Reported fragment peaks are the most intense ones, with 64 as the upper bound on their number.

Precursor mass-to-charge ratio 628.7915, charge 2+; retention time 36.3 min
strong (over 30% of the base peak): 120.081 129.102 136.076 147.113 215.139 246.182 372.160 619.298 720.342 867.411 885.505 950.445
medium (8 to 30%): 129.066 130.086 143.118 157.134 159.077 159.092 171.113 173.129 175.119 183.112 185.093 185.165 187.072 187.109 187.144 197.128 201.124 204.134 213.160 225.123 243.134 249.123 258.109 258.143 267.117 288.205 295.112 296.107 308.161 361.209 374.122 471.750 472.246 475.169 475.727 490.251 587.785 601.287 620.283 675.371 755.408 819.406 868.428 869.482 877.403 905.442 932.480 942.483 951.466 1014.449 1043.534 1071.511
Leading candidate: EIM(ox)FTEEDVK, probability 99%
PTMs: oxidation on M3 | Elemental formula: C54H85N11O21S | Calculated mass: 1255.5642 Da | Error: +3.4 ppm | Explained intensity: 58% | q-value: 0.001
Fragment annotation:
b3-H2O 372.160
y7 867.411
a2 215.139
y1-H2O 129.102
y6 720.342
y1 147.113
y2 246.182
y8-CH4SO 950.445
immonium F 120.081
y5 619.298
y8 1014.449
y1-NH3 130.086
y4 490.251
int(M(ox)F-CO) 267.117
y3 361.209
int(TEED) 475.169
b2 243.134
int(M(ox)F) 295.112
int(FT) 249.123
p-NH3(2+) 620.283
y4-H2O 472.246
y5-H2O 601.287
int(EED) 374.122
b2-H2O 225.123

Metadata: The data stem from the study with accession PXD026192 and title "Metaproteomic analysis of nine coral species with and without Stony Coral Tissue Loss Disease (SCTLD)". Experimental condition: organism: Pseudodiploria clivosa; material: coral nubbin (tissue with skeleton). Proteins were proteolysed with trypsin. Note that the instrument was Orbitrap Fusion Lumos.